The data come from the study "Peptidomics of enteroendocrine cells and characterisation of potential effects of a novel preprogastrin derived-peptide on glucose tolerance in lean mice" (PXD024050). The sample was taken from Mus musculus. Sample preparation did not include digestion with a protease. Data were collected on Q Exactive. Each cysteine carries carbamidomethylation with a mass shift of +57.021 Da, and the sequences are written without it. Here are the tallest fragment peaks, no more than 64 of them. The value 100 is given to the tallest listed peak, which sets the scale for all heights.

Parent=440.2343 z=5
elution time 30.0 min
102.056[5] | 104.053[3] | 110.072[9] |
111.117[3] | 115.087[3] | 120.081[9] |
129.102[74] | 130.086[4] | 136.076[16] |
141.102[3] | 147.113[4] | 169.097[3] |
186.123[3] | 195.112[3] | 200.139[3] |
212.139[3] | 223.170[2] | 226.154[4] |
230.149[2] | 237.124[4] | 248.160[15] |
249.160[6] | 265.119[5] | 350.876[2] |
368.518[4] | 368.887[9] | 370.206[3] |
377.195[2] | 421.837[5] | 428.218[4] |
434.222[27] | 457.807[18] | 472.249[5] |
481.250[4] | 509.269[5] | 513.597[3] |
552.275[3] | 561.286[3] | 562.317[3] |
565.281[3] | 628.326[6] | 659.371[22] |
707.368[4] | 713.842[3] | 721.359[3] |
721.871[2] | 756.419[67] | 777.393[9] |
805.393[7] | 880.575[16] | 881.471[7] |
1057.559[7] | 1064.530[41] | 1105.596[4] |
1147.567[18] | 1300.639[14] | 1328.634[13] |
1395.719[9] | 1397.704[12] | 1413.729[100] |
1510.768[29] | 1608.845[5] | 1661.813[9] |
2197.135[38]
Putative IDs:
1. ARYEREMKTYIPPKGETK - 99%
Theoretical neutral mass: 2196.1361 Da
Error: -0.5 ppm
Matched intensity: 54%
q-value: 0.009
Protein match: High mobility group protein B1 (Hmgb1, P63158)
Residues: 69-86
Precursor neutral mass: 2196.135 Da
Ions assigned:
mz,ion
102.056,imm. E
104.053,imm. M
129.102,y1-H2O
130.086,y1-NH3
136.076,imm. Y
147.113,y1
230.149,y2-H2O
248.160,y2
370.206,y7-NH3^2
434.222,y4
481.250,b11^3
509.269,PPKGE internal
513.597,b12^3
562.317,y5
659.371,y6
721.359,b11^2
756.419,y7
805.393,b6
1064.530,b8
1147.567,b9-H2O
1300.639,a10
1328.634,b10
2197.135,precursor